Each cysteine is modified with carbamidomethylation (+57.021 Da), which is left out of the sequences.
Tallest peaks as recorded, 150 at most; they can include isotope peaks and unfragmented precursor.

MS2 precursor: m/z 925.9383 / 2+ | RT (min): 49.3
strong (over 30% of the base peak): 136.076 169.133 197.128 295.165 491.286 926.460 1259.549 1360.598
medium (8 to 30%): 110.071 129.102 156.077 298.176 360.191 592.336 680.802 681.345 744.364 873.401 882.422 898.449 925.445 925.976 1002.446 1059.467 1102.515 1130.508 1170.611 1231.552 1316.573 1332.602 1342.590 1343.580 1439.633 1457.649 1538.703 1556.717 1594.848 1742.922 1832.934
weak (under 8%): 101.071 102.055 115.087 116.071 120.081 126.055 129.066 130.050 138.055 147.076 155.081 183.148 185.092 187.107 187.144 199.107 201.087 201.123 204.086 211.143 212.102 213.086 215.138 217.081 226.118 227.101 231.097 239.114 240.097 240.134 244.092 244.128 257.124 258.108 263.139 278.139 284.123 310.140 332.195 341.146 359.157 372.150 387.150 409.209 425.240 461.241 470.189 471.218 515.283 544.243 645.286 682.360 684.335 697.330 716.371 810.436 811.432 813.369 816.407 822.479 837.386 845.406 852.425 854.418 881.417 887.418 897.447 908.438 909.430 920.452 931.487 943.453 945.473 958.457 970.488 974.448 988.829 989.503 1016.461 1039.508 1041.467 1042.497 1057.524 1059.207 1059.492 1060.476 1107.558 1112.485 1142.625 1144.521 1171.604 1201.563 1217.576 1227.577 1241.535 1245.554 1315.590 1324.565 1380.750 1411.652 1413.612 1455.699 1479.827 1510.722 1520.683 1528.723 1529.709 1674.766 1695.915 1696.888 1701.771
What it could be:
- DQGSRTVEEGAETPVYL (0.99)
Formula: C78H123N21O31 | Theoretical neutral mass: 1849.8694 Da | Explained intensity: 53% | From protein: Carbonyl reductase [NADPH] 3 (Cbr3, Q8K354) | Species: Mus musculus | Observed mass: 1849.862 Da | Residues whose order the peaks leave open: D1-Q2, G3-R5, T6-V7, Y16-L17
Annotated peaks: b13 (1360.598); y2 (295.165); y4 (491.286); b12 (1259.549); Imm-Y (136.076); internal PV (197.128); internal PV-28 (169.133); b11 (1130.508); b13-18 (1342.590); b15 (1556.717); internal PVY (360.191); b14-18 (1439.633); b9 (1002.446); b8 (873.401); a13 (1332.602); b14 (1457.649); b7 (744.364); b13^2+ (680.802); b15-18 (1538.703); a11 (1102.515); internal TPV (298.176); b10 (1059.467); y5 (592.336); a12 (1231.552); internal ET-18 (213.086); a15 (1528.723); b12-18 (1241.535); internal TP (199.107); b11-18 (1112.485); Imm-Q (101.071); Imm-E (102.055); b2 (244.092); internal VY (263.139); internal GA (129.066); b16-18 (1701.771); internal ET (231.097); internal AE (201.087); b5 (544.243); a8 (845.406); internal TPVY (461.241); internal GAET (359.157); internal EGA (258.108); b10 isotope (1060.476); internal TV (201.123); b10-18 (1041.467); internal EEGA (387.150); internal EGA-18 (240.097); a7 (716.371); a9 (974.448)

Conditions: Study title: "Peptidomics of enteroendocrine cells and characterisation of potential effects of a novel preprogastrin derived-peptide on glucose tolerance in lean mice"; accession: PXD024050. The sample under study is from Mus musculus. Digestion enzyme: none used. The mass spectrometer was Q Exactive.